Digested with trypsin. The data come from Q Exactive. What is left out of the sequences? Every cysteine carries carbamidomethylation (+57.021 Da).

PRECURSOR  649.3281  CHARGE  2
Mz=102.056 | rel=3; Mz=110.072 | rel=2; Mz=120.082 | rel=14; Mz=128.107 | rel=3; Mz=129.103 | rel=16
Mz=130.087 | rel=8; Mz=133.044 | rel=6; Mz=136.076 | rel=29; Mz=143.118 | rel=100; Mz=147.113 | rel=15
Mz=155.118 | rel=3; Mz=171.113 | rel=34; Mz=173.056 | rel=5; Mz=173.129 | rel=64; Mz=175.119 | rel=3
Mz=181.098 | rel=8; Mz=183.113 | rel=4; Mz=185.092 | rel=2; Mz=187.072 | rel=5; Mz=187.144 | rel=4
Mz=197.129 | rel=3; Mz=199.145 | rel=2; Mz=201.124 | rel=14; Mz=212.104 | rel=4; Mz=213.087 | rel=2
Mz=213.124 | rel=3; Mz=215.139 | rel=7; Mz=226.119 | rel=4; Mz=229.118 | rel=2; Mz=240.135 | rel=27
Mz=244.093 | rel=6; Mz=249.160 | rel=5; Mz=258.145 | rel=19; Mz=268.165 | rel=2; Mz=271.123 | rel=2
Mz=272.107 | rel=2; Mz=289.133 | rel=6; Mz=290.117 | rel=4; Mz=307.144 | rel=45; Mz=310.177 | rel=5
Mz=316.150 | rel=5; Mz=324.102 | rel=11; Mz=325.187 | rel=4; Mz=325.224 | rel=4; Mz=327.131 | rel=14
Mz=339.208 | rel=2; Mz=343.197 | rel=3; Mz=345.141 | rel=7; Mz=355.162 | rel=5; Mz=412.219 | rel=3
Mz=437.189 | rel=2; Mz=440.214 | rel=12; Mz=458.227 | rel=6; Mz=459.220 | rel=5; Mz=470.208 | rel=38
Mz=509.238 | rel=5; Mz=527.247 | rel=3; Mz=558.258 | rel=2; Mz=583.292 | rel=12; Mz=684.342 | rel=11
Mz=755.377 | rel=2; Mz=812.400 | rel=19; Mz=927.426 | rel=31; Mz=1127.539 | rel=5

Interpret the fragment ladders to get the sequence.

The uncharged mass of the precursor at m/z 649.3281 (2+) is 1296.642 Da.

Reading from the C-terminal end, the y series starts at water plus a proton (19.018):
y1 147.113: +128.095 = K
y2 307.144: +160.031 = C(+57.02)
y3 470.208: +163.064 = Y
y4 583.292: +113.084 = L/I
y5 684.342: +101.050 = T
y6 755.377: +71.035 = A
y7 812.400: +57.023 = G
y8 927.426: +115.026 = D
y10 1127.539: +200.113 = tentatively L/I + S, or T + V, order unknown
Gap between the last y ion and the whole peptide (MH+): 170.11 = tentatively A + V, or G + L/I, order unknown

Reading the b ions from the N-terminus, with a proton (1.007) as the start:
b2 171.113: +170.106 = tentatively A + V, or G + L/I, order unknown
b3 258.145: +87.032 = S

The complement of y 927.426 lies 113.09 from b 258.145: L/I

Sequence with mass gaps: [170.106]SLDGATLYCK. L = Leu or Ile.

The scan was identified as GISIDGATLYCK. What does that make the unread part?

Gap 170.106 -> GI (170.106)
Peptide mass: 1296.638 Da (calculated).

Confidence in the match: firm, 99%
Ion assignments:
129.103  y1-H2O
130.087  y1-NH3
133.044  imm C(cam)
136.076  imm Y
143.118  a2
147.113  y1
171.113  b2
173.056  int DG
173.129  int IS-CO
183.113  int IS-H2O
187.144  int TL-CO
197.129  int TL-H2O
201.124  int IS
215.139  int TL
229.118  int ID
240.135  b3-H2O
244.093  int DGA
258.145  b3
289.133  y2-H2O
290.117  y2-NH3
307.144  y2
316.150  int SID
324.102  int YC
343.197  int GATL
345.141  int DGAT
437.189  int LYC
470.208  y3
583.292  y4
684.342  y5
755.377  y6
812.400  y7
927.426  y8
1127.539  y10